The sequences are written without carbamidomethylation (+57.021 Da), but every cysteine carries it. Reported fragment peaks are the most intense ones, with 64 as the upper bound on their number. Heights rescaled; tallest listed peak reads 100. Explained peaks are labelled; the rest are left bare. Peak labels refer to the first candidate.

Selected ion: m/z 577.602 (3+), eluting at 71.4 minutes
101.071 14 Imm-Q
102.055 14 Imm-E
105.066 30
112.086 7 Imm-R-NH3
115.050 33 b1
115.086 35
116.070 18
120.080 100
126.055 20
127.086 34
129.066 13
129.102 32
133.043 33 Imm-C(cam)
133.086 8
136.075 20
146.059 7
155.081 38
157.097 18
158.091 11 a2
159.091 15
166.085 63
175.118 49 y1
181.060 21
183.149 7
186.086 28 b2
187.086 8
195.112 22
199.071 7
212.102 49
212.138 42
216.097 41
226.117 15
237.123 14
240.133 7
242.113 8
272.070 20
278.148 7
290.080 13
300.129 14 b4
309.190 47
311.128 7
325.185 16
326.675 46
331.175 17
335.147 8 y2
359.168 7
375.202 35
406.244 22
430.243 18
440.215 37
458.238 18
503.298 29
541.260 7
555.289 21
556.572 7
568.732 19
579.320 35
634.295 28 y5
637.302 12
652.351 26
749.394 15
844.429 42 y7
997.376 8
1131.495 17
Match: (carb)-AAGGAVCEQPLGLECR (uncertain, 40%)
Observed mass: 1729.784 Da

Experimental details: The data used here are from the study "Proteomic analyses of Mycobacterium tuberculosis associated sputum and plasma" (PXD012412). The study's record names Mycobacterium tuberculosis and Homo sapiens. Conditions of this sample: extract: FASP tryptic digest. Proteolysis was carried out with trypsin. MS/MS on Q Exactive, fragmentation by HCD.